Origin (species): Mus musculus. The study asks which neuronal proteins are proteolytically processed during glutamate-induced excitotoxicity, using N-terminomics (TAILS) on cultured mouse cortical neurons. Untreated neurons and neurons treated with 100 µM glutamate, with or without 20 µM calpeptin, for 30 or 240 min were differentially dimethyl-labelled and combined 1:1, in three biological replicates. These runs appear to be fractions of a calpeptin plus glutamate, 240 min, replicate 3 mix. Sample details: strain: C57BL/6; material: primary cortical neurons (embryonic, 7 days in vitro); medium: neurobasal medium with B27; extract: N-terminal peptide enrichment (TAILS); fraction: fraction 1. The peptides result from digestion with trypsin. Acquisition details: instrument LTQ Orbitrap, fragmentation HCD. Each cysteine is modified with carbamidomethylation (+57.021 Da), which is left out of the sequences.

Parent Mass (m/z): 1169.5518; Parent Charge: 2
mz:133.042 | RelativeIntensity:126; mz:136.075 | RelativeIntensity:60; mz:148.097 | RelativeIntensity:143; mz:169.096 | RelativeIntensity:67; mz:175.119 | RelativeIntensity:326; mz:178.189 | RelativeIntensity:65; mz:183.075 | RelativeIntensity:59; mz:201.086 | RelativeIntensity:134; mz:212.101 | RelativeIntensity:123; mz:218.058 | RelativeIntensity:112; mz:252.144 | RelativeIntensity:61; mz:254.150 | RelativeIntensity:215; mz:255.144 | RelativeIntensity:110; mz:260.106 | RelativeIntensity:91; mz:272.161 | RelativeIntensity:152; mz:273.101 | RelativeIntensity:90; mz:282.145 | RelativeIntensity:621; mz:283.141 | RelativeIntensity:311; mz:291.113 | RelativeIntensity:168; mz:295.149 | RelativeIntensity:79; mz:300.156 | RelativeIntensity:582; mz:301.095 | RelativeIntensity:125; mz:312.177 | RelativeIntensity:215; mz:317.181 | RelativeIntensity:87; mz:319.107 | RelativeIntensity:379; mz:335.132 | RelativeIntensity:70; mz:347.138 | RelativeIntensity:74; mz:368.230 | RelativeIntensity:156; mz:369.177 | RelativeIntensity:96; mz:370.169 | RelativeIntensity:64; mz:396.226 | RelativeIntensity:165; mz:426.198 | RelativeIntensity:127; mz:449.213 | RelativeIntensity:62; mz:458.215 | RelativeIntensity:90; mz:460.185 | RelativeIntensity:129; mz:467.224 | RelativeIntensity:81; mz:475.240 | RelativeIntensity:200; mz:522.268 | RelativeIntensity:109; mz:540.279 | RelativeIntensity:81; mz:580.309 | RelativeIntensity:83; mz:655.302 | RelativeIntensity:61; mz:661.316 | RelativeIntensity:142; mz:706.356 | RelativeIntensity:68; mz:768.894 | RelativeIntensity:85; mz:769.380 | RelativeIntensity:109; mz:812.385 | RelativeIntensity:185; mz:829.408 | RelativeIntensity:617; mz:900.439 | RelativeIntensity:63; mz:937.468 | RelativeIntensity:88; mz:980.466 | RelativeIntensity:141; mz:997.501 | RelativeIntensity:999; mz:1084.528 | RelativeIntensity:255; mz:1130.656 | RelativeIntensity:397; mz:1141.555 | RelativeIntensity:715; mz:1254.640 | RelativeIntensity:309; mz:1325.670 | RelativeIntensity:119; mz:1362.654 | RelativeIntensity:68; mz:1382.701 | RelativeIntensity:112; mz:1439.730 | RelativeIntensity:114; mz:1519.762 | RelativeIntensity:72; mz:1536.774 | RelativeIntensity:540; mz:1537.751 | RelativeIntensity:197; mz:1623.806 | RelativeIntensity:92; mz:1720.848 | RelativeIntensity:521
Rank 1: (ac)-ASVCGTPSPGGALGSPAPAWYHR (confidence 0.99)
Elemental formula: C103H152N30O31S
Error: -3.0 ppm
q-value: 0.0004
Protein: Phosphatidylinositol 3,4,5-trisphosphate 5-phosphatase 2 (Inppl1, Q6P549)
Protein positions: 2-24
Observed mass: 2337.089 Da
Residues the ladder does not order: A1-S2, G5-T6, P18-A19
Marked peaks: {"133.042": "Imm-C(cam)", "136.075": "Imm-Y", "169.096": "internal PA", "175.119": "y1", "183.075": "b2-H2O", "201.086": "b2", "212.101": "internal PGG", "218.058": "internal CG", "260.106": "internal VC", "272.161": "a3", "282.145": "b3-H2O", "283.141": "internal PGGA", "295.149": "y2-NH3", "300.156": "b3", "301.095": "internal CGT-H2O", "312.177": "y2", "319.107": "internal CGT", "347.138": "internal SVC", "396.226": "internal PGGAL", "458.215": "y3-NH3", "460.185": "b4", "467.224": "internal PSPGGA", "475.240": "y3", "655.302": "internal PAWYH", "661.316": "y4", "768.894": "y15++", "812.385": "y6-NH3", "829.408": "y6", "900.439": "y7", "980.466": "y8-NH3", "997.501": "y8", "1084.528": "y9", "1141.555": "y10", "1254.640": "y11", "1325.670": "y12", "1382.701": "y13", "1439.730": "y14", "1519.762": "y15-NH3", "1536.774": "y15", "1623.806": "y16", "1720.848": "y17"}